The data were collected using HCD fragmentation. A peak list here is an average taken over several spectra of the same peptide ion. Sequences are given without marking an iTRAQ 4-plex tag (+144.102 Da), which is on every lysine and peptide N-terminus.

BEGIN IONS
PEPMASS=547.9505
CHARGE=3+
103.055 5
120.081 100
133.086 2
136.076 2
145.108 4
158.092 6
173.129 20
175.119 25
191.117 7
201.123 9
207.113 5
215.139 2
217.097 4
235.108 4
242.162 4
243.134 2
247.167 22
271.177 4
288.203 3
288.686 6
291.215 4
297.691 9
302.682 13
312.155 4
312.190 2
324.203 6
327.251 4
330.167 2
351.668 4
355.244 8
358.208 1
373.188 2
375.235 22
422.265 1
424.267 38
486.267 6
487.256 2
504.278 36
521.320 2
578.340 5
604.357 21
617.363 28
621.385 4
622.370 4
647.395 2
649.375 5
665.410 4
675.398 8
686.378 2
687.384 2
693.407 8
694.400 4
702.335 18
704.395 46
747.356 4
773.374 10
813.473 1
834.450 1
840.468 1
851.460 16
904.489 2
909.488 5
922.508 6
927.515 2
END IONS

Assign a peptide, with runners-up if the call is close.
PLS[Phospho]PTAFSLESLR (prob. 0.99)

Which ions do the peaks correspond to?
imm(F)	120.081
whole tag	145.108
y1-NH3	158.092
internal SL-CO	173.129
y1	175.119
internal SL	201.123
internal FS-CO	207.113
internal LE-CO	215.139
internal FS-H2O	217.097
internal FS	235.108
b1	242.162
internal LE	243.134
y2-NH3	271.177
y2	288.203
internal SLE-H2O	312.155
a2	327.251
internal SLE	330.167
b2	355.244
y3-NH3	358.208
y3	375.235
b3-H3PO4	424.267
y4-H2O	486.267
y4-NH3	487.256
y4	504.278
b4-H3PO4	521.320
y5	617.363
b5-H3PO4	622.370
y6-H2O	686.378
b6-H3PO4	693.407
b6-H3PO4 isotope	694.400
b5-H2O	702.335
y6	704.395
b6-H2O	773.374
b7-H3PO4	840.468
y7	851.460
y8-H2O	904.489
y8	922.508
b8-H3PO4	927.515

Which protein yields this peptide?
Histidine ammonia-lyase (Hal, P35492), residues 633 to 645.

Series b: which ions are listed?
b1 and b2.